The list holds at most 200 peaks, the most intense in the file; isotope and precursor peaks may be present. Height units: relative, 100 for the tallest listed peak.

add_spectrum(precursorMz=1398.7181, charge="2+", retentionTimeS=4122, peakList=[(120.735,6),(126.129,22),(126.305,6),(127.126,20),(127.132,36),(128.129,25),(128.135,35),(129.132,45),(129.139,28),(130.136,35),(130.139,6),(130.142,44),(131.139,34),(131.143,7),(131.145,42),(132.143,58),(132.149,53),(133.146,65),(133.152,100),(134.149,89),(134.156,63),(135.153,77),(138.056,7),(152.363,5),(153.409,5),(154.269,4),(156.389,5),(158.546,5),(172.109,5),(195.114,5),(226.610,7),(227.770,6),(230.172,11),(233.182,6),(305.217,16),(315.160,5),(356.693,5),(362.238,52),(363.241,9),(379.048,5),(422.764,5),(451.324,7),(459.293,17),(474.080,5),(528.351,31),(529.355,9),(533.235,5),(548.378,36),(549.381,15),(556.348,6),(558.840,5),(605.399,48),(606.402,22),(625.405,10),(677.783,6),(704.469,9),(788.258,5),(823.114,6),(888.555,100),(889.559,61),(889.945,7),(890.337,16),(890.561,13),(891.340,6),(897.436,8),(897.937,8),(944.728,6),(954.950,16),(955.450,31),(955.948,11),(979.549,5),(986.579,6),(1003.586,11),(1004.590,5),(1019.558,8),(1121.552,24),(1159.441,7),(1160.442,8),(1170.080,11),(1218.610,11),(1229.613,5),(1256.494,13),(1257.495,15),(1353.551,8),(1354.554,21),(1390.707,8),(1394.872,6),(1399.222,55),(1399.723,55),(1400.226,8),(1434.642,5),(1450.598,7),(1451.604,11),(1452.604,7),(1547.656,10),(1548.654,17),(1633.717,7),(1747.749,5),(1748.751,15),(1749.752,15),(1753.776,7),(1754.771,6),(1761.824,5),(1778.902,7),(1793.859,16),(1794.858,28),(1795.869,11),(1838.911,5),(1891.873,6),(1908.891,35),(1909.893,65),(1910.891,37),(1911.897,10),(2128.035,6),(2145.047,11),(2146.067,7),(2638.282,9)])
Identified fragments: 126.13 reporter ion | 127.13 reporter ion | 127.13 reporter ion | 128.13 reporter ion | 128.14 reporter ion | 129.13 reporter ion | 129.14 reporter ion | 130.14 reporter ion | 130.14 reporter ion | 130.14 reporter ion | 131.14 reporter ion | 131.14 reporter ion | 131.15 reporter ion | 132.14 reporter ion | 132.15 reporter ion | 133.15 reporter ion | 133.15 reporter ion | 134.15 reporter ion | 134.16 reporter ion | 135.15 reporter ion | 195.11 int PP | 305.22 tag ion | 362.24 b1 | 363.24 b1 M+1 | 451.32 y1 | 459.29 b2 | 528.35 a3 | 529.36 a3 M+1 | 548.38 y2 | 549.38 y2 M+1 | 556.35 b3 | 605.40 y3 | 606.40 y3 M+1 | 704.47 y4 | 888.56 y6 | 889.56 y6 M+1 | 890.56 y6 M+2 | 897.44 b14(2+) | 897.94 b14(2+) M+1 | 954.95 b15(2+) | 955.45 b15(2+) M+1 | 955.95 b15(2+) M+2 | 1003.59 y7 | 1004.59 y7 M+1 | 1019.56 b8 | 1793.86 b14 | 1794.86 b14 M+1 | 1795.87 b14 M+2 | 1891.87 b15-NH3 | 1908.89 b15 | 1909.89 b15 M+1 | 1910.89 b15 M+2 | 1911.90 b15 M+3
Top candidate: (tmtpro)-GPPPPPGDENREMDDPSVGPK(tmtpro) - 0.99
Mods: a TMTpro tag on the N-terminus and a TMTpro tag on K21 | Molecular formula: C108[13C]14H192N28[15N]4O40S | Calculated mass: 2795.4045 Da | Mass error: +6.1 ppm | Explained intensity: 73% | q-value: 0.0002 | Organism: Mus musculus | Neutral mass: 2795.422 Da

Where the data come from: The biological source of the sample is Mus musculus. The study examines how protein solubility in mouse cerebellum changes with age, profiling soluble and insoluble (insolubilome) tissue fractions. Samples were pooled in one 18-plex TMT set, and each run is one basic pH reverse phase fraction of that pooled mix. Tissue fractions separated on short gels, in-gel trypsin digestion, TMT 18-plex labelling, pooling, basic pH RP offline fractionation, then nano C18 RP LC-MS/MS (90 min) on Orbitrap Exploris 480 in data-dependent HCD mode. Digestion enzyme: trypsin. Peptides were fragmented with HCD and the spectra were recorded on Orbitrap Exploris 480.